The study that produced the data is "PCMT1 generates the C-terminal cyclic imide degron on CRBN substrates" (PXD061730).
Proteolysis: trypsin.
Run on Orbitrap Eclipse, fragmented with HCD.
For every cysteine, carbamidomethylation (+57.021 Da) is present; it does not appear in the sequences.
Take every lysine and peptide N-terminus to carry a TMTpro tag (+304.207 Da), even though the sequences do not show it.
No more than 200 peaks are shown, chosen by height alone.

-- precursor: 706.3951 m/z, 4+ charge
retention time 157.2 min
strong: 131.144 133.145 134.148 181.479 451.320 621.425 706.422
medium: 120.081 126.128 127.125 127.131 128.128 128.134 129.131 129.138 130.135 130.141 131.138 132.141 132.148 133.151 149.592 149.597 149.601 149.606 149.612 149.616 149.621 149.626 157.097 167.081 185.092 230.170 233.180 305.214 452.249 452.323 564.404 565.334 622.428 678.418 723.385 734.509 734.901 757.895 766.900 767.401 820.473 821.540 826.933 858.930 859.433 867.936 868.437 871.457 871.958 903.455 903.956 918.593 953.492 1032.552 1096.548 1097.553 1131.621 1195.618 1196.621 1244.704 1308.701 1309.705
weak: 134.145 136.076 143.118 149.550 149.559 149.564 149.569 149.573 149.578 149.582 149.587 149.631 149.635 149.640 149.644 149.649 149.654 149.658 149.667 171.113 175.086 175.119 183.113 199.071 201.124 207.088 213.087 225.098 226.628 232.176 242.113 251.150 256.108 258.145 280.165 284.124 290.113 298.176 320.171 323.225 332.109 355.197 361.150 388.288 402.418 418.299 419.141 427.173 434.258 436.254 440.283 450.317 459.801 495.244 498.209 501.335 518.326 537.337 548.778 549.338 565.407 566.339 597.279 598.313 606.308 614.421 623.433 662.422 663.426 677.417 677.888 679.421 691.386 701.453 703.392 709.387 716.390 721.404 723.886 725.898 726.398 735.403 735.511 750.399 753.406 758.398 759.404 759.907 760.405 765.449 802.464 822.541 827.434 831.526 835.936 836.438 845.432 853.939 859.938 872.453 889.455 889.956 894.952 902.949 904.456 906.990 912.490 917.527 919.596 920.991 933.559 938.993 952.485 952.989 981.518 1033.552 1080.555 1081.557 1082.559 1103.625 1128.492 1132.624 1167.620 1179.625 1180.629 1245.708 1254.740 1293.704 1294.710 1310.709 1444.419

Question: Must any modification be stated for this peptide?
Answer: Yes, the peptide bears oxidation on M1 and oxidation on W12.

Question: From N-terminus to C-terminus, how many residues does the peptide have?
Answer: It contains 20 residues.

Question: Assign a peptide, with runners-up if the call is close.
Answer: M(ox)LISSEDVLHSW(ox)AVPSLGLK - 0.90

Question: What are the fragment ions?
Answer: y1 = 451.320, y2 = 564.404, y3 = 621.425, y4 = 734.509, y5 = 821.540, y6 = 918.593, y6++ = 459.801, b1 = 452.249, b2 = 565.334, b3 = 678.418, b4 = 765.449, b6 = 981.518, b7 = 1096.548, b8 = 1195.618, b9 = 1308.701, b10++ = 723.385, b11++ = 766.900, b12++ = 867.936, b13++ = 903.455, b14++ = 952.989, b2-CH4SO = 501.335, b3-CH4SO = 614.421, b4-CH4SO = 701.453, b6-CH4SO = 917.527, b7-CH4SO = 1032.552, b8-CH4SO = 1131.621, b9-CH4SO = 1244.704, b11-H2O++ = 757.895, b12-H2O++ = 858.930, a2 = 537.337, a8 = 1167.620, int AV-CO = 143.118, int PS-CO = 157.097, int PS-H2O = 167.081, int AV = 171.113, int IS-H2O = 183.113, int PS = 185.092, int IS = 201.124, int HS-H2O = 207.088, int HS = 225.098, int LH = 251.150, int SLG = 258.145, int PSL-H2O = 280.165, int SW(ox) = 290.113, int PSL = 298.176, int SED = 332.109, int AVPS = 355.197, int SW(ox)A = 361.150, int SSED = 419.141, int HSW(ox) = 427.173, int HSW(ox)A = 498.209, whole tag = 305.214, reporter = 126.128, reporter = 127.125, reporter = 127.131, reporter = 128.128, reporter = 128.134, reporter = 129.131, reporter = 129.138, reporter = 130.135, reporter = 130.141, reporter = 131.138, reporter = 131.144, reporter = 132.141, reporter = 132.148, reporter = 133.145, reporter = 133.151, reporter = 134.145, reporter = 134.148, y1 M+1 = 452.323, y2 M+1 = 565.407, b2 M+1 = 566.339, y3 M+1 = 622.428, y3 M+2 = 623.433, b3 M+1 = 679.421, b10++ M+1 = 723.886, y4 M+1 = 735.511, b11-H2O++ M+1 = 758.398, b11++ M+1 = 767.401, y5 M+1 = 822.541, b12-H2O++ M+1 = 859.433, b12-H2O++ M+2 = 859.938, b12++ M+1 = 868.437, b13++ M+1 = 903.956, b13++ M+2 = 904.456, y6 M+1 = 919.596, b14++ M+1 = 953.492, b7-CH4SO M+1 = 1033.552, b7 M+1 = 1097.553, b8-CH4SO M+1 = 1132.624, b8 M+1 = 1196.621, b9-CH4SO M+1 = 1245.708, b9 M+1 = 1309.705, b9 M+2 = 1310.709

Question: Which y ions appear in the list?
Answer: y1, y2, y3, y4, y5 and y6.

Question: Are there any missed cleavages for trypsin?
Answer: No.

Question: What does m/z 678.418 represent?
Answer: m/z 678.418 represents b3, namely the first 3 residues (MLI), charge 1+.

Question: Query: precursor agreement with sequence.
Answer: Theoretical m/z = 706.3959, thus error = -1.1 ppm.